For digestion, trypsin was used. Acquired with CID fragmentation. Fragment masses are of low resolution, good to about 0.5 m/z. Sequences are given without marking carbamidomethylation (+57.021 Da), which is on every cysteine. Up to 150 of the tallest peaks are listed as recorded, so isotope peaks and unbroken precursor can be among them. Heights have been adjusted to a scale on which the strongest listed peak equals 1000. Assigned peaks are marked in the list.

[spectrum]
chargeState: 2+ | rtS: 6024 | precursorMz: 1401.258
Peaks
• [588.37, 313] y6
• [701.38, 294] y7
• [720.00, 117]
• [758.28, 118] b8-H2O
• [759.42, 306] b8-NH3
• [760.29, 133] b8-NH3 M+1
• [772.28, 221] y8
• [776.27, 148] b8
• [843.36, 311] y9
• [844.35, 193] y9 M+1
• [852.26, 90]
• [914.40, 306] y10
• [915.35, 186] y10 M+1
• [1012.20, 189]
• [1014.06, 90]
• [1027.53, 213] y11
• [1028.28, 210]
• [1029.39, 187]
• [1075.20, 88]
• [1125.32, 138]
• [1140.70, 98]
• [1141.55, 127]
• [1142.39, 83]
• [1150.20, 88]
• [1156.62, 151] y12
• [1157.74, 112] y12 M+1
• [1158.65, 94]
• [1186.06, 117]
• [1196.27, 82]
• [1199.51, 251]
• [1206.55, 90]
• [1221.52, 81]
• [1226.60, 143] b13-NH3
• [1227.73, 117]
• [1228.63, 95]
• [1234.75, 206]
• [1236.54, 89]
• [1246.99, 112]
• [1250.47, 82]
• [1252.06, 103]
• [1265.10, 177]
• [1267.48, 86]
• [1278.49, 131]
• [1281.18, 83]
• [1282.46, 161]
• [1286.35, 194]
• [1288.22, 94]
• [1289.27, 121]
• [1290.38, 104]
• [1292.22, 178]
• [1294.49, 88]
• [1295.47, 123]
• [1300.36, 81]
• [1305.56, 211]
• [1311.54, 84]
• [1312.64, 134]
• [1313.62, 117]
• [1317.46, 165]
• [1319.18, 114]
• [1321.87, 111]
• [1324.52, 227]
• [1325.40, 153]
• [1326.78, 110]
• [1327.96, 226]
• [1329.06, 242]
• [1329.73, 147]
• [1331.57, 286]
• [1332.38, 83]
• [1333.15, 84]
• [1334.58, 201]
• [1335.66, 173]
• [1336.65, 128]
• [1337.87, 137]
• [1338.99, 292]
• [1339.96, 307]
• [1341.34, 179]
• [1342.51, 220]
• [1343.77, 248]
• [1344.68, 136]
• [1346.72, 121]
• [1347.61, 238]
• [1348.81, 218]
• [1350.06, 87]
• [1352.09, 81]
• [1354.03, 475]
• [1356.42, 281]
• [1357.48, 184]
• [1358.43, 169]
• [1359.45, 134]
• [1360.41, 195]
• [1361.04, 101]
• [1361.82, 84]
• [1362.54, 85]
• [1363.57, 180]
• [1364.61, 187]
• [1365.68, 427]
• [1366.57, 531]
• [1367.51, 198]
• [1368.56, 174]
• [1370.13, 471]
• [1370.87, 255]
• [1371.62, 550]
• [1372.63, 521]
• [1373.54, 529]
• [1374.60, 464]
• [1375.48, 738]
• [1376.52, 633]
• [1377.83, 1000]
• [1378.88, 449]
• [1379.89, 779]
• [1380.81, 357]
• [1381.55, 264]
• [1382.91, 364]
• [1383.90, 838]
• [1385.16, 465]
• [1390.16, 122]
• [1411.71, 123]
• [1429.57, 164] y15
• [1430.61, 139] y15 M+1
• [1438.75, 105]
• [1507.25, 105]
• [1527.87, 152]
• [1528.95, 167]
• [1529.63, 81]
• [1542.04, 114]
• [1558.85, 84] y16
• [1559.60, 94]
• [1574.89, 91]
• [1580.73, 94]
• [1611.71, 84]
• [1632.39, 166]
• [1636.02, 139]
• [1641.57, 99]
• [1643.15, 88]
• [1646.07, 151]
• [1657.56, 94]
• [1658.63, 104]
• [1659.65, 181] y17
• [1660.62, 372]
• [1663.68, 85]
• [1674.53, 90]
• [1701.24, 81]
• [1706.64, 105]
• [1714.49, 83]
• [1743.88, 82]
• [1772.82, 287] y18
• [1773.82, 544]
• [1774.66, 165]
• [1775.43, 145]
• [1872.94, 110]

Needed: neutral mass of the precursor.
Taking the proton mass 1.00728 off the m/z and then multiplying by 2 gives 2800.501 Da.

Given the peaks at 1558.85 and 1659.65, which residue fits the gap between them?
The gap is 100.80, which matches threonine (T), residue mass 101.05.

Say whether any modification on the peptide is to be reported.
No modifications to list.

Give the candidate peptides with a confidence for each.
* YGIAVGNTPGVLTETTAELAAALSLAAAR - high

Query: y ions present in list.
y6, y7, y8, y9, y10, y11, y12, y15, y16, y17 and y18.

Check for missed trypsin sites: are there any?
Missed cleavages: none.